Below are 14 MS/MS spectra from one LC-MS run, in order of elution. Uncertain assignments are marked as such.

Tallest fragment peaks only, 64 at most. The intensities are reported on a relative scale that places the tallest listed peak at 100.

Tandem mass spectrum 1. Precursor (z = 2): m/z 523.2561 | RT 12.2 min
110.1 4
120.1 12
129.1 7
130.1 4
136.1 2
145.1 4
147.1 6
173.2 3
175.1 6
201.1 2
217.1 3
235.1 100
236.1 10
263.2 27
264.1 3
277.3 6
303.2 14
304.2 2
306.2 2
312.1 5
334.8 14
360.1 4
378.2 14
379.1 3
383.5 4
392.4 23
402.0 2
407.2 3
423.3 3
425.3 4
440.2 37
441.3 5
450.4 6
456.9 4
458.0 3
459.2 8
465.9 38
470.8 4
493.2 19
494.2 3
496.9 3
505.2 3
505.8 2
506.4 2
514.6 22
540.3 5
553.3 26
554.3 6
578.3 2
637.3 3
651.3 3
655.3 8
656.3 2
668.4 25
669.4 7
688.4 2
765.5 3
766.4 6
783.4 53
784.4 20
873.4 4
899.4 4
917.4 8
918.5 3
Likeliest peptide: DFDDIHRK, probability 0.99
Elemental formula: C45H68N14O15; Calculated mass: 1044.4989 Da; Intensity explained: 79%; Cleavage: one end was not made by the enzyme
Fragment assignments: immonium H = 110.1, immonium F = 120.1, y1-H2O = 129.1, y1 = 147.1, a2 = 235.1, b2 = 263.2, y2 = 303.2, y5 2+ = 334.8, b3-H2O = 360.1, b3 = 378.2, b3 isotope = 379.1, y6 2+ = 392.4, y3-NH3 = 423.3, y3 = 440.2, y3 isotope = 441.3, y7 2+ = 465.9, b4 = 493.2, b4 isotope = 494.2, precursor-H2O 2+ = 514.6, y4 = 553.3, y4 isotope = 554.3, a5 = 578.3, y5-NH3 = 651.3, y5 = 668.4, y5 isotope = 669.4, y6-H2O = 765.5, y6-NH3 = 766.4, y6 = 783.4, y6 isotope = 784.4, b7 = 899.4

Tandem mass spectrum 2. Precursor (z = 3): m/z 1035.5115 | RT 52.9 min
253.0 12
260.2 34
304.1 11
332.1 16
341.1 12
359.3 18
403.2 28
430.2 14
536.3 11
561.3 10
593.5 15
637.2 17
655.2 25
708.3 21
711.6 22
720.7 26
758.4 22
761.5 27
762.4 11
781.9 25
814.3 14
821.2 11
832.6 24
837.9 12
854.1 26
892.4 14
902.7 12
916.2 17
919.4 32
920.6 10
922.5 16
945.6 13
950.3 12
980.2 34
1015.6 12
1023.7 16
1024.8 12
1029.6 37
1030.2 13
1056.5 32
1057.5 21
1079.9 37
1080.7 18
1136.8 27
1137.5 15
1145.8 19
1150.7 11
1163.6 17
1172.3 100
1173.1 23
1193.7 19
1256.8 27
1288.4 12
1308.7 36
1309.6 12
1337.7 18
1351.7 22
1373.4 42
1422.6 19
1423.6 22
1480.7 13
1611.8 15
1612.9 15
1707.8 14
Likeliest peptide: FRDEELEHHDIGLDHDAELAPAYAVLK selected as M+1, probability 0.99
Elemental formula: C138H207N37O45; Calculated mass: 3102.5047 Da; Intensity explained: 64%
Fragment assignments: y2 = 260.2, b2 = 304.1, y3 = 359.3, y4 = 430.2, y5 = 593.5, b11 2+ = 711.6, b18 3+ = 720.7, b19 3+ = 758.4, y7 = 761.5, b20 3+ = 781.9, b21 3+ = 814.3, y8 = 832.6, b22 3+ = 837.9, b14 2+ = 854.1, b23 3+ = 892.4, b7 = 919.4, b7 isotope = 920.6, b15 2+ = 922.5, y9 = 945.6, b16 2+ = 980.2, b17 2+ or y19-H2O 2+ = 1015.6, precursor-H2O 3+ = 1029.6, b8 = 1056.5, b8 isotope = 1057.5, b18 2+ = 1079.9, b19 2+ = 1136.8, y11 = 1145.8, b20 2+ = 1172.3, b9 = 1193.7, b10 = 1308.7, b10 isotope = 1309.6, b23 2+ = 1337.7, b24 2+ = 1373.4, b25 2+ = 1422.6

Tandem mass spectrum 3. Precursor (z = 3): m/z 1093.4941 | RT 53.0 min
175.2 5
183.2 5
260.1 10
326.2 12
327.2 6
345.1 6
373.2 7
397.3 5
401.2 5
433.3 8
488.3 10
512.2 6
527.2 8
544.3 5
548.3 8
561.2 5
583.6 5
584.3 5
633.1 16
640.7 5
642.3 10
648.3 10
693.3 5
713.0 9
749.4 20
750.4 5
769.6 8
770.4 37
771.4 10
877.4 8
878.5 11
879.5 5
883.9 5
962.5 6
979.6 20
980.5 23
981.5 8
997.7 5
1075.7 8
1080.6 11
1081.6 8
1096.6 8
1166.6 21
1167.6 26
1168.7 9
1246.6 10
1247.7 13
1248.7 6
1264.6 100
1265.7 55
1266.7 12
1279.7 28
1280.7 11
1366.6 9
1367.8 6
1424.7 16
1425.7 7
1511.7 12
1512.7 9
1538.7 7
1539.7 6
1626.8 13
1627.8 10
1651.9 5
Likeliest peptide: KPADDQDPIDALSGDLDSC[Carbamidomethyl]PSTTETSQNTAK selected as M+1, probability 0.90
Elemental formula: C132H213N37O58S; Calculated mass: 3276.4576 Da; Intensity explained: 78%
Fragment assignments: y4 = 433.3, b5 = 527.2, y5-NH3 = 544.3, b10 2+ = 548.3, y12 2+ = 633.1, b12 2+ = 640.7, y6 = 648.3, y7 = 749.4, y7 isotope = 750.4, b7 = 770.4, b7 isotope = 771.4, y8 = 878.5, y8 isotope = 879.5, b17 2+ = 883.9, y9 = 979.6, b9 = 980.5, b9 isotope = 981.5, y10 = 1080.6, y10 isotope = 1081.6, b11 = 1166.6, y11 = 1167.6, y11 isotope = 1168.7, y12-H2O = 1246.6, y12-NH3 = 1247.7, y12-NH3 isotope = 1248.7, y12 = 1264.6, y12 isotope = 1265.7, b12 = 1279.7, b12 isotope = 1280.7, b13 = 1366.6, b13 isotope = 1367.8, y13 = 1424.7, y13 isotope = 1425.7, y14 = 1511.7, y14 isotope = 1512.7, b15 = 1538.7, b15 isotope = 1539.7, y15 = 1626.8, y15 isotope = 1627.8, b16 = 1651.9

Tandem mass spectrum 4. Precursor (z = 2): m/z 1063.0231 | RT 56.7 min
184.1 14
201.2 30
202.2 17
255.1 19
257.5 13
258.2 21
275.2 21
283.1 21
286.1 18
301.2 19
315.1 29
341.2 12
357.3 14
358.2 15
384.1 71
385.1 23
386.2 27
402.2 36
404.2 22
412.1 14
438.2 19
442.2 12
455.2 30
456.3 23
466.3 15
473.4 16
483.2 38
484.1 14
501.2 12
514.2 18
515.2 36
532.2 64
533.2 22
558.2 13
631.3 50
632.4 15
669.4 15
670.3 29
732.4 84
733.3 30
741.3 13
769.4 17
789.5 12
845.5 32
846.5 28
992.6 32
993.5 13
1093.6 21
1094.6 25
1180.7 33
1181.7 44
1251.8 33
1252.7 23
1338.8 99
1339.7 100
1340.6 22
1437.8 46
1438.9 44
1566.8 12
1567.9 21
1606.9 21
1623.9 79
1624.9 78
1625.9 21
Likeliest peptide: AENSVGEVSASTFLTVQEQK selected as M+1, probability 0.85
Elemental formula: C90H146N24O35; Calculated mass: 2123.0382 Da; Intensity explained: 73%
Fragment assignments: b2-NH3 = 184.1, b2 = 201.2, y2-NH3 = 258.2, y2 = 275.2, b3 = 315.1, b4-H2O = 384.1, y3-H2O = 386.2, b4 = 402.2, y3 = 404.2, a5 = 473.4, b5-H2O = 483.2, b5-H2O isotope = 484.1, b5 = 501.2, y4-H2O = 514.2, y4 = 532.2, y4 isotope = 533.2, b6 = 558.2, y5 = 631.3, y5 isotope = 632.4, b7-H2O = 669.4, b7-NH3 = 670.3, y6 = 732.4, y6 isotope = 733.3, b8-NH3 = 769.4, y7 = 845.5, y8 = 992.6, y8 isotope = 993.5, y9 = 1093.6, y10 = 1180.7, y11 = 1251.8, y11 isotope = 1252.7, y12 = 1338.8, y12 isotope = 1339.7, y13 = 1437.8, y13 isotope = 1438.9, y14 = 1566.8, y15-NH3 = 1606.9, y15 = 1623.9, y15 isotope = 1624.9

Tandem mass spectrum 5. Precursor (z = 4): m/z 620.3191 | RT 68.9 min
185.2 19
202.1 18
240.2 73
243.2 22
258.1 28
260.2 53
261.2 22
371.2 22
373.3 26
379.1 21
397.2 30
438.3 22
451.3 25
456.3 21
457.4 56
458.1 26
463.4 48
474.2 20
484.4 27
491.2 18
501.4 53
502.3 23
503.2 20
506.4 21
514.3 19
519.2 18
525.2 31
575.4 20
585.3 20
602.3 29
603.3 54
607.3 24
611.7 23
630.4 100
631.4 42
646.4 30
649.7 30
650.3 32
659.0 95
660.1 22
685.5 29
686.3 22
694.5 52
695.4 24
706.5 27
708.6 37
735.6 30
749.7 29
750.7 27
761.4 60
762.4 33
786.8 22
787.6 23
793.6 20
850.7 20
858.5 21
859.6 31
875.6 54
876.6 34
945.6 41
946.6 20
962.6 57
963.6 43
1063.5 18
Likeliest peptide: EKSEFKLELDD[Dehydrated]VTSNMEQIIK, probability 0.25 / EKSEFKLELD[Dehydrated]DVTSNMEQIIK, probability 0.25 / EKS[Dehydrated]EFKLELDDVTSNMEQIIK, probability 0.10 / EKSE[Dehydrated]FKLELDDVTSNMEQIIK, probability 0.10
Fragment assignments (best match): b2-H2O = 240.2, y2-NH3 = 243.2, b2 = 258.1, y2 = 260.2, y3 = 373.3, y7 2+ = 438.3, b4-H2O = 456.3, b4 = 474.2, y4-NH3 = 484.4, y4 = 501.4, y4 isotope = 502.3, b5-H2O = 603.3, y5 = 630.4, y5 isotope = 631.4, b11 2+ = 659.0, b12 2+ = 708.6, y6 = 761.4, y6 isotope = 762.4, b14-H2O 2+ = 793.6, b15-H2O 2+ = 850.7, y7-NH3 = 858.5, b15 2+ = 859.6, y7 = 875.6, y7 isotope = 876.6, y8 = 962.6, y8 isotope = 963.6, y9 = 1063.5

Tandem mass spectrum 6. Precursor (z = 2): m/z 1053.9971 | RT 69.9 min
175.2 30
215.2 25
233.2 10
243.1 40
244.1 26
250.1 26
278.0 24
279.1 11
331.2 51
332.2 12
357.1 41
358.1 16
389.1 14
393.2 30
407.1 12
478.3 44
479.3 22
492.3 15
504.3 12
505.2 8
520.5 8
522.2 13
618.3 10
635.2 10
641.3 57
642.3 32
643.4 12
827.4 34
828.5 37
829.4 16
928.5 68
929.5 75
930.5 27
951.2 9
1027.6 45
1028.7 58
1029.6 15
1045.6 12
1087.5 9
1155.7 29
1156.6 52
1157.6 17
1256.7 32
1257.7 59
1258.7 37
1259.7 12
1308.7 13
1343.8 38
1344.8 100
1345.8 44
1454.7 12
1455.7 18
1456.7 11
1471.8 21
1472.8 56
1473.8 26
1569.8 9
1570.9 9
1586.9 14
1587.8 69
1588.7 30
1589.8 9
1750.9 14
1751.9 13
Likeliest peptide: IENYDQSTQ[Deamidated]VTWYFGVR, probability 0.65 / IENYDQ[Deamidated]STQVTWYFGVR, probability 0.15 / IENYDQSTQVTWYFGVR selected as M+1, probability 0.15
Fragment assignments (best match): y1 = 175.2, a2 = 215.2, b2 = 243.1, y3 = 331.2, b3 = 357.1, y4 = 478.3, a4 = 492.3, b4 = 520.5, b5-NH3 = 618.3, b5 = 635.2, y5 = 641.3, y6 = 827.4, y7 = 928.5, y8 = 1027.6, y9 = 1156.6, y9 isotope = 1157.6, y10 = 1257.7, y10 isotope = 1258.7, y11 = 1344.8, y11 isotope = 1345.8, y12-H2O = 1454.7, y12-NH3 = 1455.7, y12-NH3 isotope = 1456.7, y12 = 1472.8, y12 isotope = 1473.8, y13-H2O = 1569.8, y13-H2O isotope = 1570.9, y13 = 1587.8, y13 isotope = 1588.7, y14 = 1750.9, y14 isotope = 1751.9

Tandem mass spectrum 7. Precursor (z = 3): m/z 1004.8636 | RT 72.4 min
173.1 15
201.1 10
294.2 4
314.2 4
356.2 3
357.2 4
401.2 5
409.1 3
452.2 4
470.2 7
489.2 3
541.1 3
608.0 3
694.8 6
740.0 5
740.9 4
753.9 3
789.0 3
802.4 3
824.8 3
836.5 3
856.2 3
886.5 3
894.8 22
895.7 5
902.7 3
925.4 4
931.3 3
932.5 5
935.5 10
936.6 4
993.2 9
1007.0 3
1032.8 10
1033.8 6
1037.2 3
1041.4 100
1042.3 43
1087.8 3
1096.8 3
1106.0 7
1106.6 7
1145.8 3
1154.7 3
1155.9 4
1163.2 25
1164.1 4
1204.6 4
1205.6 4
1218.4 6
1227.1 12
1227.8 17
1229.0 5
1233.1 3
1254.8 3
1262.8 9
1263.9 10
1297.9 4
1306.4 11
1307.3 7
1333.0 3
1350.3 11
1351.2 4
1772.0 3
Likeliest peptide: SLLSSAENEPPVPLVSN[Deamidated]WRPPQPINNR, probability 0.25 / SLLSSAENEPPVPLVSNWRPPQPINN[Deamidated]R, probability 0.25 / SLLSSAENEPPVPLVSNWRPPQ[Deamidated]PINNR, probability 0.10 / SLLSSAENEPPVPLVSNWRPPQPIN[Deamidated]NR, probability 0.10
Fragment assignments (best match): a2 = 173.1, b2 = 201.1, b3 = 314.2, b4 = 401.2, b5-H2O = 470.2, b8 = 802.4, y15 2+ or y24-H2O 3+ = 894.8, b9 = 931.3, y8 = 935.5, y8 isotope = 936.6, y17 2+ = 993.2, y18-H2O 2+ = 1032.8, y18 2+ = 1041.4, y19 2+ = 1106.0, y20 2+ = 1163.2, y21 2+ = 1227.8, y24 2+ = 1350.3

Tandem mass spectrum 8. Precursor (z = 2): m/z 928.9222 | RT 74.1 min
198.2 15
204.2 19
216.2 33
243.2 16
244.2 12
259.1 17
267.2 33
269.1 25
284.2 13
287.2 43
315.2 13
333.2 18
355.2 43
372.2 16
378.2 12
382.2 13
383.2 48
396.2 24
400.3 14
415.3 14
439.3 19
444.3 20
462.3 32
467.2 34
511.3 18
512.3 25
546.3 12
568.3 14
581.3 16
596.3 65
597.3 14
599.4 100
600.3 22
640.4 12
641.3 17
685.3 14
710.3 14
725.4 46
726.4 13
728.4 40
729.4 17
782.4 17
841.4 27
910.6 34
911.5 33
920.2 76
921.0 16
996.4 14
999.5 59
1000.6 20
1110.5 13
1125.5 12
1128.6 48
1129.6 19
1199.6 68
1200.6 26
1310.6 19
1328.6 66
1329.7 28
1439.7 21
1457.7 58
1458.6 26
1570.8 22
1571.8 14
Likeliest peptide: QSALEEAEASLEHEEGK, probability 0.90
Elemental formula: C76H121N21O33; Calculated mass: 1855.8436 Da; Intensity explained: 69%; Cleavage: one end was not made by the enzyme
Fragment assignments: b2-H2O = 198.2, y2 = 204.2, b2 = 216.2, a3 = 259.1, b3-H2O = 269.1, b3 = 287.2, y3-H2O = 315.2, y3 = 333.2, a4 = 372.2, b4-H2O = 382.2, b4-NH3 = 383.2, b4 = 400.3, y4-H2O = 444.3, y4 = 462.3, b5-H2O = 511.3, b5-NH3 = 512.3, y5-H2O = 581.3, y5 = 599.4, y5 isotope = 600.3, b6-H2O = 640.4, b6-NH3 = 641.3, y6-H2O = 710.3, y6 = 728.4, b7 = 729.4, y7 = 841.4, precursor-H2O 2+ = 920.2, y9 = 999.5, y9 isotope = 1000.6, y10-H2O = 1110.5, y10 = 1128.6, y11 = 1199.6, y11 isotope = 1200.6, y12-H2O = 1310.6, y12 = 1328.6, y12 isotope = 1329.7, y13-H2O = 1439.7, y13 = 1457.7, y13 isotope = 1458.6, y14 = 1570.8, y14 isotope = 1571.8

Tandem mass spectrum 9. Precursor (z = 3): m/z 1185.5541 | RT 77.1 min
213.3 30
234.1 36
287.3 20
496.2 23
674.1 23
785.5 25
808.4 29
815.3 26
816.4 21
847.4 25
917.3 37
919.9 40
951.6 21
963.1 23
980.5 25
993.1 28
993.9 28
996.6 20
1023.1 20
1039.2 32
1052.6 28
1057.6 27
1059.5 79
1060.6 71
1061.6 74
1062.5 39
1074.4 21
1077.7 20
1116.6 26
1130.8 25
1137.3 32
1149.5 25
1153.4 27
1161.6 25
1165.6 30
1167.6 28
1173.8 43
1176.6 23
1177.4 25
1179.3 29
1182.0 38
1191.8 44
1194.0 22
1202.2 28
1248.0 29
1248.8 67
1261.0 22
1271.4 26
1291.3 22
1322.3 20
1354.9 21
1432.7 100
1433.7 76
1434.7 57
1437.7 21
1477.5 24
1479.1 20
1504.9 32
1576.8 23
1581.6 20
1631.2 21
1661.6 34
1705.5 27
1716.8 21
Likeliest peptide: SKDSEHYKAFEDAAEEFHPYIPFFATFDSK selected as M+1, probability 0.90
Elemental formula: C166H225N37O51; Calculated mass: 3552.6150 Da; Intensity explained: 38%
Fragment assignments: y2 = 234.1, y4 = 496.2, y13 2+ = 785.5, y7 = 815.3, b7 = 847.4, b24 3+ = 963.1, b17 2+ = 993.1, b18-H2O 2+ = 1052.6, y9 = 1059.5, b18 2+ = 1061.6, y19 2+ = 1116.6, a10 = 1165.6, b10-NH3 = 1176.6, precursor-H2O 3+ = 1179.3, b20 2+ = 1191.8, b21 2+ = 1248.0, y12 = 1432.7, y12 isotope = 1433.7, b12 = 1437.7, b25 2+ = 1479.1, y14 = 1716.8

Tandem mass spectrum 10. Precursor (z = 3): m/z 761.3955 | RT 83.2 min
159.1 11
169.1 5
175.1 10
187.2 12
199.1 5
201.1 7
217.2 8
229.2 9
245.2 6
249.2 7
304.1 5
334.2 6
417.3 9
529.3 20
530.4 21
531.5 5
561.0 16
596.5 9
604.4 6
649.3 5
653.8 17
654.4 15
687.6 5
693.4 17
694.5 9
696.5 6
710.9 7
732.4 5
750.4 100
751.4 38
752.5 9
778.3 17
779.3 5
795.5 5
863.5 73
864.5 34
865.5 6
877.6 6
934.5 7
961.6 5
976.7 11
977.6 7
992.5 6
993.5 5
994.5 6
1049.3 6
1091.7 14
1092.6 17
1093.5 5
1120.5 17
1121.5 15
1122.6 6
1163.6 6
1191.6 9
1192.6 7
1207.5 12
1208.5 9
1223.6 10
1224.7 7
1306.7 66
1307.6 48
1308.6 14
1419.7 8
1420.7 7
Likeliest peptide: VSWRPPAD[Dehydrated]DGGADILGYILER, probability 0.45 / VSWRPPADD[Dehydrated]GGADILGYILER, probability 0.40
Fragment assignments (best match): immonium W = 159.1, b2-H2O = 169.1, y1 = 175.1, b2 = 187.2, y2 = 304.1, y3 = 417.3, b4 = 529.3, y4 = 530.4, y4 isotope = 531.5, b11 2+ = 561.0, b12 2+ = 596.5, b13 2+ = 653.8, y5 = 693.4, y5 isotope = 694.5, y13 2+ = 696.5, y6-H2O = 732.4, y6 = 750.4, y6 isotope = 751.4, b16 2+ = 795.5, y7 = 863.5, y7 isotope = 864.5, y8 = 976.7, y8 isotope = 977.6, y9 = 1091.7, b11 = 1120.5, b11 isotope = 1121.5, b12 = 1191.6, b12 isotope = 1192.6, b13 = 1306.7, b13 isotope = 1307.6, b14 = 1419.7, b14 isotope = 1420.7

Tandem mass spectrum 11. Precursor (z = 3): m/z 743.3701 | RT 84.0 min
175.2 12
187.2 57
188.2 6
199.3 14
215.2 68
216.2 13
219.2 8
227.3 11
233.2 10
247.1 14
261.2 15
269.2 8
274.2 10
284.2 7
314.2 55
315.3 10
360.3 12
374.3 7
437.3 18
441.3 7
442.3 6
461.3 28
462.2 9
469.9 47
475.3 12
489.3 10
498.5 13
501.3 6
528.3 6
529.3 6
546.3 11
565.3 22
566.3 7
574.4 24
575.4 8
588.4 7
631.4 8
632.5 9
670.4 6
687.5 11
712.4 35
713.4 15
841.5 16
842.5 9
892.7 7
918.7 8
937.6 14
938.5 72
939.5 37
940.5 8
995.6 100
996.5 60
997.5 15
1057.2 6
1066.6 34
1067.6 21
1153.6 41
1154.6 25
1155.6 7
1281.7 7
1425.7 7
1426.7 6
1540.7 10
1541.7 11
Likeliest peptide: DVVFLIDGSQSAGPEFQYVR selected as M+1, probability 0.85
Elemental formula: C101H151N25O32; Calculated mass: 2226.0957 Da; Intensity explained: 76%
Fragment assignments: y1 = 175.2, a2 = 187.2, b2 = 215.2, y3 2+ = 219.2, y2 = 274.2, b3 = 314.2, y3 = 437.3, b4 = 461.3, b4 isotope = 462.2, y7 2+ = 469.9, y8 2+ = 498.5, y4 = 565.3, y4 isotope = 566.3, b5 = 574.4, b5 isotope = 575.4, y11-H2O 2+ = 632.5, b6-NH3 = 670.4, b6 = 687.5, y5 = 712.4, y6 = 841.5, y6 isotope = 842.5, y7 = 938.5, y7 isotope = 939.5, y8 = 995.6, y8 isotope = 996.5, y9 = 1066.6, y9 isotope = 1067.6, y10 = 1153.6, y10 isotope = 1154.6, y11 = 1281.7, y13 = 1425.7, y13 isotope = 1426.7, y14 = 1540.7, y14 isotope = 1541.7

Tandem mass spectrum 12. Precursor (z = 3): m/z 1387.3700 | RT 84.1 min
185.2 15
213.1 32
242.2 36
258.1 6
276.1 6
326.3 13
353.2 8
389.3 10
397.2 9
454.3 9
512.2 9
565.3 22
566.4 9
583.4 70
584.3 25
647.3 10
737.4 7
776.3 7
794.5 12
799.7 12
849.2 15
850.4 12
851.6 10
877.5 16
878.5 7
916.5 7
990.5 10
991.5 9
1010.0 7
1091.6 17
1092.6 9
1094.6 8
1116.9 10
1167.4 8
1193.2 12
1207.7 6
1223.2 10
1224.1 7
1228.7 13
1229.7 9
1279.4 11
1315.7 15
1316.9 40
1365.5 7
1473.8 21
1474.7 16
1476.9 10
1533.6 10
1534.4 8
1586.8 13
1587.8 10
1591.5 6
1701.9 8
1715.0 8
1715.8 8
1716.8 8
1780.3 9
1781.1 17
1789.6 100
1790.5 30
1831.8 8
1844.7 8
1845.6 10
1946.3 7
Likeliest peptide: VILKEPGLEDLGTYSVIVTDADEDISASHTLTEEELEK selected as M+1, probability 0.99
Elemental formula: C181H292N42O69; Calculated mass: 4158.0631 Da; Intensity explained: 50%
Fragment assignments: a2 = 185.2, b2 = 213.1, y2-H2O = 258.1, y2 = 276.1, b3 = 326.3, y3 = 389.3, b4 = 454.3, b5 = 583.4, b5 isotope = 584.3, y5 = 647.3, y23 3+ or b16-H2O 2+ = 849.2, y7 = 877.5, y7 isotope = 878.5, y8 = 990.5, y9 = 1091.6, y9 isotope = 1092.6, b10 = 1094.6, y20 2+ = 1116.9, y33 3+ = 1193.2, b11 = 1207.7, y22 2+ = 1223.2, y10 = 1228.7, y11 = 1315.7, y13 = 1473.8, y13 isotope = 1474.7, y27 2+ = 1476.9, y28 2+ = 1533.6, y14 = 1586.8, y14 isotope = 1587.8, y15 = 1701.9, b16 = 1715.0, b16 isotope = 1715.8, y34-H2O 2+ = 1844.7

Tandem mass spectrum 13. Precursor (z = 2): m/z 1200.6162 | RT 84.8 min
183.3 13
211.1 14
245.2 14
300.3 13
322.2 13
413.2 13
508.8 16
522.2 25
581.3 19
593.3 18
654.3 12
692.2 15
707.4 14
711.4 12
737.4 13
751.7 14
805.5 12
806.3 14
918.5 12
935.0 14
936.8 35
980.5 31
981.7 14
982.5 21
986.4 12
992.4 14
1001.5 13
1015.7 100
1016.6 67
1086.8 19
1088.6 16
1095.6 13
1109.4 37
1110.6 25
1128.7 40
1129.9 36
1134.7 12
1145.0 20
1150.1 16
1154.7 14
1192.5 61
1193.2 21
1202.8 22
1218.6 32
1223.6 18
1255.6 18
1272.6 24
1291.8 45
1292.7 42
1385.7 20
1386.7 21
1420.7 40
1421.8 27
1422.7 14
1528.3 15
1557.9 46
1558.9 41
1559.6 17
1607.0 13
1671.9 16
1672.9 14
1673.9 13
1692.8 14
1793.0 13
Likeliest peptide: IAN[Deamidated]DNSLNHEYLPILGLAEFR, probability 0.60 / IANDN[Deamidated]SLNHEYLPILGLAEFR, probability 0.20 / IANDNSLN[Deamidated]HEYLPILGLAEFR, probability 0.15
Fragment assignments (best match): b3 = 300.3, y2 = 322.2, y4 = 522.2, b7-H2O = 711.4, y7 = 805.5, y8 = 918.5, y16 2+ = 936.8, b9 = 980.5, y9 = 1015.7, y9 isotope = 1016.6, b10 = 1109.4, y10 = 1128.7, y10 isotope = 1129.9, precursor-NH3 2+ = 1192.5, b11-NH3 = 1255.6, b11 = 1272.6, y11 = 1291.8, y11 isotope = 1292.7, b12 = 1385.7, b12 isotope = 1386.7, y12 = 1420.7, y12 isotope = 1421.8, y13 = 1557.9, y13 isotope = 1558.9, y14 = 1671.9, y14 isotope = 1672.9

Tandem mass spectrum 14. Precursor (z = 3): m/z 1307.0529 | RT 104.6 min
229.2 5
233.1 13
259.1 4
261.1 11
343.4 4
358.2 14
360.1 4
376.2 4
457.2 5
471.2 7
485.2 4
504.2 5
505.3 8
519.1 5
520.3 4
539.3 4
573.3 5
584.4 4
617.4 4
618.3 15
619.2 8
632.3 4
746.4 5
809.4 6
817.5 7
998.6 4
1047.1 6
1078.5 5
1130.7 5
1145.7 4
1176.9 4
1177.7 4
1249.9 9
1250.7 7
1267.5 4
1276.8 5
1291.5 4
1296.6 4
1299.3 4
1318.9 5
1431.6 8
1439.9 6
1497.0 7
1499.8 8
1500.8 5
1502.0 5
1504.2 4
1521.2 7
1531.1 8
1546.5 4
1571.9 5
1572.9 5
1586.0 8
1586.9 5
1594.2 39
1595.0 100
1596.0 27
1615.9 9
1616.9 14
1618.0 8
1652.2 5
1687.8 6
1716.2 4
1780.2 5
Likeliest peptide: LFVEEIPVEIIRPPQDILEAPGADVVFLAELNKDK selected as M+2, probability 0.65 / LFVEEIPVEIIRPPQDILEAPGADVVFLAELN[Deamidated]KDK selected as M+1, probability 0.10 / LFVEEIPVEIIRPPQ[Deamidated]DILEAPGADVVFLAELNKDK selected as M+1, probability 0.10
Fragment assignments (best match): a2 = 233.1, b2 = 261.1, b3 = 360.1, b4-H2O = 471.2, y4 = 504.2, y9 2+ = 539.3, y5 = 617.4, b5 = 618.3, b5 isotope = 619.2, y6 = 746.4, y7 = 817.5, y26 2+ = 1431.6, y29 2+ = 1594.2, y15 = 1615.9

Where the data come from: Species sampled: Homo sapiens. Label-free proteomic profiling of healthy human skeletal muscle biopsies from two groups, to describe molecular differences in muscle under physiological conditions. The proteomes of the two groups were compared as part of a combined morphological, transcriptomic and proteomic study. Conditions of this sample: material: skeletal muscle biopsy; clinical group: healthy (no neuromuscular disorder); extract: whole tissue protein lysate, tryptic digest. The proteins had been digested by trypsin. How were the spectra acquired? On Orbitrap Fusion Lumos, using HCD. Fragments were measured at unit resolution, so match them within 0.5 m/z.